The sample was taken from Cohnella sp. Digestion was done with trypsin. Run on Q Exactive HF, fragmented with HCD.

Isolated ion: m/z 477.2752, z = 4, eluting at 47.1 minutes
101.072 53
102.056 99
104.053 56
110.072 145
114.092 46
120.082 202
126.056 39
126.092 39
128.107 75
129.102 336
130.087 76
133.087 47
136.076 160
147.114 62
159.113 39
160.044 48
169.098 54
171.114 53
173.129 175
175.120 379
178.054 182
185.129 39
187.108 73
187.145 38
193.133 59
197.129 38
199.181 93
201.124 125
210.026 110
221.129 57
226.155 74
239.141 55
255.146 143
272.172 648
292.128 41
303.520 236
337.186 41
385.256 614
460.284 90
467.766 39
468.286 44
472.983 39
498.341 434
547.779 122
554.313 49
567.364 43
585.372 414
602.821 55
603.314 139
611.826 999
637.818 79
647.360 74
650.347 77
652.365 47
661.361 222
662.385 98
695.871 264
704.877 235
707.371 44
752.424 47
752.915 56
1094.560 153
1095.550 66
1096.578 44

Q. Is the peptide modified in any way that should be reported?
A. No reportable modification.

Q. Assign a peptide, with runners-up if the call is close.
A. KPEEIRPISGDVSLLPR - 99%

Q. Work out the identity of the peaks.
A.
611.826 → b11²⁺
272.172 → y2
385.256 → y3
498.341 → y4
585.372 → y5
175.120 → y1
695.871 → b13-H2O²⁺
704.877 → b13²⁺
661.361 → b12²⁺
173.129 → int(IS-CO)
255.146 → y2-NH3
603.314 → b11-NH3²⁺
201.124 → int(IS)
102.056 → imm(E)
226.155 → b2
187.108 → int(VS)
193.133 → y3²⁺
602.821 → b11-H2O²⁺
169.098 → b3-H2O²⁺
554.313 → b10²⁺
567.364 → y5-H2O
337.186 → b3-H2O
159.113 → int(VS-CO)